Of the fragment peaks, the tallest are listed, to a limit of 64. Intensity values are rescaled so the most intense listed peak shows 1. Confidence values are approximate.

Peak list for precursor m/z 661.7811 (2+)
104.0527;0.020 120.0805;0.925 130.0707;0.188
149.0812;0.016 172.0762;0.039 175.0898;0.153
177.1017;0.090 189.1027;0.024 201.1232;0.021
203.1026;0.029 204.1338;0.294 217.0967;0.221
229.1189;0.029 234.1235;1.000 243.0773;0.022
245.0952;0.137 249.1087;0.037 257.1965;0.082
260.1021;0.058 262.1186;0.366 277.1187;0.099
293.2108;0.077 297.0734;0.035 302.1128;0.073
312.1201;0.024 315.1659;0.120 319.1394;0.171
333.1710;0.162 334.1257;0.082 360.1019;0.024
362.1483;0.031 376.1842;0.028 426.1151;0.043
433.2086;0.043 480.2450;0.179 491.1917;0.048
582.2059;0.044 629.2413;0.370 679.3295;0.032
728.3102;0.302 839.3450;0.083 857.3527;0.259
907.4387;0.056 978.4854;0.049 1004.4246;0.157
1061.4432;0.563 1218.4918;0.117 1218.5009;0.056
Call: NFGFEVC[Methylthio]FEGK
Confidence in the match: high
Mods: methylthio (MMTS) blocking on C7; Calculated monoisotopic mass: 1321.5471 Da; Share of listed intensity explained: 75%; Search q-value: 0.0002
Peaks accounted for:
- y2, 204.1338
- y4, 480.2450
- y5, 629.2413
- y6, 728.3102
- y7, 857.3527
- y8, 1004.4246
- y9, 1061.4432
- b2, 262.1186
- b3, 319.1394
- y3-H2O, 315.1659
- y7-H2O, 839.3450
- b2-NH3, 245.0952
- b3-NH3, 302.1128
- a2, 234.1235
- int(EV-CO), 201.1232
- int(EV), 229.1189
- int(FE), 277.1187
- int(C[Methylthio]F), 297.0734
- int(FEV), 376.1842
- int(C[Methylthio]FE), 426.1151
- int(GFEV), 433.2086
- imm F, 120.0805

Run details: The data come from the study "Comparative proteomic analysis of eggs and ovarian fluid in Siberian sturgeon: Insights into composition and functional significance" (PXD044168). Organism: Acipenser baerii. Peptides were produced with trypsin as the protease. Acquisition instrument: Orbitrap Exploris 480.